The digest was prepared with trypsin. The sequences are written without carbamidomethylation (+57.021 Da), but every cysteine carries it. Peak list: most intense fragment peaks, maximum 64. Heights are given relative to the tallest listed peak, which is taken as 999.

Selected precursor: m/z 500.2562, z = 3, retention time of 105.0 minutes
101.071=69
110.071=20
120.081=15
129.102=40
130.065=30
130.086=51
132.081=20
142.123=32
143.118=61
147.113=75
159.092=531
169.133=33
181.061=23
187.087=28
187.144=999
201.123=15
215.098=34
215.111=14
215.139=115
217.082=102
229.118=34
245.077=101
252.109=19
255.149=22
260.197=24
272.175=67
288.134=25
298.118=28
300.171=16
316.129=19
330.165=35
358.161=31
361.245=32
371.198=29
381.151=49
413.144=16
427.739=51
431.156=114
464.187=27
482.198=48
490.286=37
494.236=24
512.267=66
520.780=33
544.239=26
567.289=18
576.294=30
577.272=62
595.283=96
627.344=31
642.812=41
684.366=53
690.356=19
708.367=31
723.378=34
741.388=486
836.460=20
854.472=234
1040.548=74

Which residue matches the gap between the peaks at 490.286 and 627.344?
That is a gap of 137.058, so it matches histidine (H) (residue mass 137.059).

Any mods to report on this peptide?
No reportable modification.

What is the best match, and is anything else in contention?
1. TLDEWLGGHETLK - 99%

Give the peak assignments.
ion	m/z
y1	147.113
y2	260.197
y3	361.245
y4	490.286
y5	627.344
y6	684.366
y7	741.388
y7++	371.198
y8	854.472
y8++	427.739
y9	1040.548
y9++	520.780
y11++	642.812
b2	215.139
b3	330.165
y1-H2O	129.102
y1-NH3	130.086
y7-H2O	723.378
y8-H2O	836.460
y9-NH3++	512.267
y10-H2O++	576.294
y12-H2O++	690.356
a2	187.144
int LD-CO	201.123
int DE-CO	217.082
int LD	229.118
int DE	245.077
int GGH	252.109
int WL-CO	272.175
int EW-CO	288.134
int EW-H2O	298.118
int WL	300.171
int EW	316.129
int LDE	358.161
int GGHE	381.151
int DEW-H2O	413.144
int DEW	431.156
int LDEW	544.239
H immonium	110.071
W immonium	159.092

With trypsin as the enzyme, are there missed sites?
No.

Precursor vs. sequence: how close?
The deviation from the calculated m/z of 500.2561 is +0.3 ppm.

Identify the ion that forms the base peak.
The ion a2 accounts for m/z 187.144: the first 2 residues (TL), charge 1+, minus CO.